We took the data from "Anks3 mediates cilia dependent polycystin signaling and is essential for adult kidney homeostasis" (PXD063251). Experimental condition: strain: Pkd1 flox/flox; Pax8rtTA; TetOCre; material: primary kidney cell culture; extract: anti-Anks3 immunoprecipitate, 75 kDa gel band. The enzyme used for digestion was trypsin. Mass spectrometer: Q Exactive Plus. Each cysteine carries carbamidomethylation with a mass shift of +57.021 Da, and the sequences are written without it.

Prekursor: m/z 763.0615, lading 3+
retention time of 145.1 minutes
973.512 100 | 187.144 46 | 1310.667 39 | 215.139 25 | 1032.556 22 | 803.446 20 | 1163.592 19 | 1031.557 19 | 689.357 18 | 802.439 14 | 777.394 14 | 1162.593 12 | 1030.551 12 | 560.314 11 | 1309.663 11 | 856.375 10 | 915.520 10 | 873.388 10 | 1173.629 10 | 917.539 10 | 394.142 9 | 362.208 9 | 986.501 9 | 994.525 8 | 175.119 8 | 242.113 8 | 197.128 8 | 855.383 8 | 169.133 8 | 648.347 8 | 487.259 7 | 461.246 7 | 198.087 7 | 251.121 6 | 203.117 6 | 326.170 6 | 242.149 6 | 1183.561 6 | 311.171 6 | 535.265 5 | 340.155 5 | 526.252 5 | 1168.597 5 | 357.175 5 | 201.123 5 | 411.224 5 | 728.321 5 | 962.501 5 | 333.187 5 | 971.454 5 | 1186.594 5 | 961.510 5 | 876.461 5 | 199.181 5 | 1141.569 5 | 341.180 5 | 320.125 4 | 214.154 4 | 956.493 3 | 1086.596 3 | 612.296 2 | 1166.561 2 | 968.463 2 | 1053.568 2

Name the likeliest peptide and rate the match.
QLDVSSNELQSLPVELCSLR, probability 99%

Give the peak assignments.
ion	m/z
y1	175.12
a2	214.15
b2	242.15
internal-PVE	326.17
b3	357.18
y8^2	487.26
b5-17	526.25
y4	535.27
b6-18	612.30
y5	648.35
y6	777.39
b8-18	855.38
b8-17	856.38
b8	873.39
y7	876.46
y8-17	956.49
b9-18	968.46
y8	973.51
y9	1086.60
y10	1173.63
b11-18	1183.56

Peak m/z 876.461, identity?
The peak at m/z 876.461 is the ion y7, which here means the last 7 residues (VELCSLR), charge 1+.

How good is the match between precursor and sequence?
The calculated m/z is 763.0581, so the error is +4.4 ppm.

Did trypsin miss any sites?
Missed sites: 0.